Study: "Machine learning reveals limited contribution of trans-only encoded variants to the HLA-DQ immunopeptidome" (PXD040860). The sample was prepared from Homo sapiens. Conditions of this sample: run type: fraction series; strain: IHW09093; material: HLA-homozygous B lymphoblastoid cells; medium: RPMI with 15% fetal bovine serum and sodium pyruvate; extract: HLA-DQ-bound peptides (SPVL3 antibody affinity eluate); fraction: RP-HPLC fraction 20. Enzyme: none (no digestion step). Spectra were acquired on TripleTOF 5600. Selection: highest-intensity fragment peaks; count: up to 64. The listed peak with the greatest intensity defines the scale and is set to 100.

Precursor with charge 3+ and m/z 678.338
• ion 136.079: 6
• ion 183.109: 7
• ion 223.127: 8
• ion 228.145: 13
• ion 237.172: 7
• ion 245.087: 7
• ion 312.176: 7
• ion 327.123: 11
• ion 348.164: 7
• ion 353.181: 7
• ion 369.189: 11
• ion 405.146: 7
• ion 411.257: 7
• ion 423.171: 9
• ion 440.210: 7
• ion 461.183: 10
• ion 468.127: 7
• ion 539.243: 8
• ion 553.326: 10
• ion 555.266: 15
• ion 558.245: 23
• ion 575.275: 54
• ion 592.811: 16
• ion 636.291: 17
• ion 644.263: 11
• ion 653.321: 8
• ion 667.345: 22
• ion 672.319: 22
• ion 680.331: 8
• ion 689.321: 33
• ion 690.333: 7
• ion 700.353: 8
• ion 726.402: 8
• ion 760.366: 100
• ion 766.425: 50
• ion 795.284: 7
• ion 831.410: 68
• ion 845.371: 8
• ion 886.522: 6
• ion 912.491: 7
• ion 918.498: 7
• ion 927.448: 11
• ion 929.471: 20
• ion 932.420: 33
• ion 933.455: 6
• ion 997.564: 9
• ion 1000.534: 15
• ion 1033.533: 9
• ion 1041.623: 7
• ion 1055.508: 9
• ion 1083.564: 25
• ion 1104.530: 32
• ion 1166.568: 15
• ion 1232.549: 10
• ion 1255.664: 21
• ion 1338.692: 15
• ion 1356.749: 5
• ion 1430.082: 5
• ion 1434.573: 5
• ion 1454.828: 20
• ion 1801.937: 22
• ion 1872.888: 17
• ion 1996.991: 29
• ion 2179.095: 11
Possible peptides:
1) LPDNINVYATTAANPRESS	99%
Modifications: none
Formula: C86H137N25O32
Calculated monoisotopic mass: 2031.9861 Da
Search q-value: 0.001
From protein: Legumain (LGMN, Q99538)
Measured neutral mass: 2031.992 Da
Peak identities:
- 423.171: b4-NH3
- 440.210: b4
- 461.183: y4-NH3
- 558.245: y5-NH3
- 575.275: y5
- 653.321: PDNINV internal
- 667.345: b6
- 672.319: precursor-H2O+++
- 689.321: y6
- 690.333: y6 iso1
- 760.366: y7
- 766.425: b7
- 831.410: y8
- 929.471: b8
- 932.420: y9
- 1000.534: b9
- 1083.564: b10-H2O
- 1104.530: y11
- 1255.664: b12-H2O